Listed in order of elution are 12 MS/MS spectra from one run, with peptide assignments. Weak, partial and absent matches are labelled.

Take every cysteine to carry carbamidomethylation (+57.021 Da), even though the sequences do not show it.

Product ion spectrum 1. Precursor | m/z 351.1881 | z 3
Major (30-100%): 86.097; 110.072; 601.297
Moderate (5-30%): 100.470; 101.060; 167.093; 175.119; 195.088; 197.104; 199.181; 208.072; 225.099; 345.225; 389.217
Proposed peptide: LISHPDVDR, probability 85%
Assigned peaks:
86.097	imm(L/I)
110.072	imm(H)
601.297	y5
175.119	y1
225.099	SH internal
389.217	y3
197.104	SH-CO internal
199.181	a2

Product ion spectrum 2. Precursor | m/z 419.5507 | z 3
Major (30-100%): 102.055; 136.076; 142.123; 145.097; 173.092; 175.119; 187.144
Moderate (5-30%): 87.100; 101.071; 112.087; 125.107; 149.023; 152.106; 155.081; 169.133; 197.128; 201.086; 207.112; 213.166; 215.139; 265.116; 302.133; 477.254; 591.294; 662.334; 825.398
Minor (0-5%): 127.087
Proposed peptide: none found

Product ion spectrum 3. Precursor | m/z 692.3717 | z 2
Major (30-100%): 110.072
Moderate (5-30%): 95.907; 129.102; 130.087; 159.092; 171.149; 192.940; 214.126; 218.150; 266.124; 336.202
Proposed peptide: VVHQAITSSGWAK, probability 50%
Assigned peaks:
110.072	imm(H)
336.202	b3
129.102	y1-H2O
159.092	imm(W)
171.149	a2
266.124	HQ internal
218.150	y2
130.087	y1-NH3

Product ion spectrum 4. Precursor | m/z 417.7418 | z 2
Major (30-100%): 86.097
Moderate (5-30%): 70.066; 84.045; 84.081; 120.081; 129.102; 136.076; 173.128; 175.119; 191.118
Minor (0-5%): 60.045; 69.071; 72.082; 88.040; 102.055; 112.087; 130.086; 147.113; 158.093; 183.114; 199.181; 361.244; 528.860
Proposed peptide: unassigned

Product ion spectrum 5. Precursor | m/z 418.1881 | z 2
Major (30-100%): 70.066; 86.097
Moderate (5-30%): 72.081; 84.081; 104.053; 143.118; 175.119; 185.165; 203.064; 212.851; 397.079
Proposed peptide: SDGQWSR, probability 35%
Assigned peaks:
175.119	y1
203.064	b2

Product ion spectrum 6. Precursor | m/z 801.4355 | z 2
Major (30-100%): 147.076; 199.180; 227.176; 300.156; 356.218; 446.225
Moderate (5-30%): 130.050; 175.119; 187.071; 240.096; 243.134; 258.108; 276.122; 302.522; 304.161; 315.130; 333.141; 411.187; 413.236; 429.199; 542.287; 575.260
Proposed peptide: none found

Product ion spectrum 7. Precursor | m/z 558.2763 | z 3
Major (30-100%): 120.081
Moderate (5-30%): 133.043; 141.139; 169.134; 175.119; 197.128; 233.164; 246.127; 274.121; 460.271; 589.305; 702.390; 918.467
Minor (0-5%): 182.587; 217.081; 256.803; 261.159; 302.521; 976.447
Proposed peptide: no confident match

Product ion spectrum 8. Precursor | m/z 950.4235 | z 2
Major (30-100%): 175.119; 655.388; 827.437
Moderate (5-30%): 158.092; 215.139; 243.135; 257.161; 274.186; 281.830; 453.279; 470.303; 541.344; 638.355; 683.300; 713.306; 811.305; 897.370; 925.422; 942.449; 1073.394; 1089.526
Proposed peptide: no peptide assigned

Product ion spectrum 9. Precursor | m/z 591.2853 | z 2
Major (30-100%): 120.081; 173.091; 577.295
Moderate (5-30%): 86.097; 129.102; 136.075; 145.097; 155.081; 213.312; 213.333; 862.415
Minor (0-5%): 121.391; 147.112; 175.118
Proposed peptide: TAFPGMPGFEK, probability 90%
Assigned peaks:
120.081	imm(F)
173.091	b2
577.295	y5
145.097	a2
155.081	b2-H2O
862.415	y8
129.102	y1-H2O
147.112	y1

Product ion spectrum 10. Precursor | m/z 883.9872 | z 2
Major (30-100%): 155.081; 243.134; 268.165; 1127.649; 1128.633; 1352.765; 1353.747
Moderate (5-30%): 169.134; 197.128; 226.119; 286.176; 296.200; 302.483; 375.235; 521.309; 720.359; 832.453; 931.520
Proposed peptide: ATLEPGAPVVIAASDLSR, probability 90%
Assigned peaks:
1127.649	y11
268.165	b3-H2O
1352.765	y14
155.081	b2-H2O
243.134	LE internal
832.453	y8
226.119	PGA internal
931.520	y9
197.128	PV internal
169.134	PV-CO internal
521.309	PGAPVV internal
296.200	PVV internal
375.235	y3
286.176	b3

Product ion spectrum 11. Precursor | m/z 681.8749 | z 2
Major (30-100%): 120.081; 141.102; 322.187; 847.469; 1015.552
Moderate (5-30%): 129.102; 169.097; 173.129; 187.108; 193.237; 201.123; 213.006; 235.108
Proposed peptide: FSIPAPTVLDFR, probability 90%
Assigned peaks:
322.187	y2
1015.552	y9
120.081	imm(F)
141.102	PA-CO internal
847.469	y7
235.108	b2
169.097	PA internal
201.123	SI internal
173.129	SI-CO internal

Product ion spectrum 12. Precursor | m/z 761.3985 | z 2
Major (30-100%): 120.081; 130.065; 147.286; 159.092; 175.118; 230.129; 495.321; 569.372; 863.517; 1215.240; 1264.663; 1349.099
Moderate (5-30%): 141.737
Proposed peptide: WATDANFFPIIAR, probability 90%
Assigned peaks:
159.092	imm(W)
569.372	y5
1264.663	y11
863.517	y7
120.081	imm(F)
230.129	a2
175.118	y1

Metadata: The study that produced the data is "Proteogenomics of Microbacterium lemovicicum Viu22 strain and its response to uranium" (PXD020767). Organism: Microbacterium sp. LEw-1055. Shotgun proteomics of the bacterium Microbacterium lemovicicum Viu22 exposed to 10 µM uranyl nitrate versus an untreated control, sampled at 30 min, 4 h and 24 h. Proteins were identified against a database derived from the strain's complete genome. Digestion of the proteins employed trypsin. The instrument was Q Exactive HF.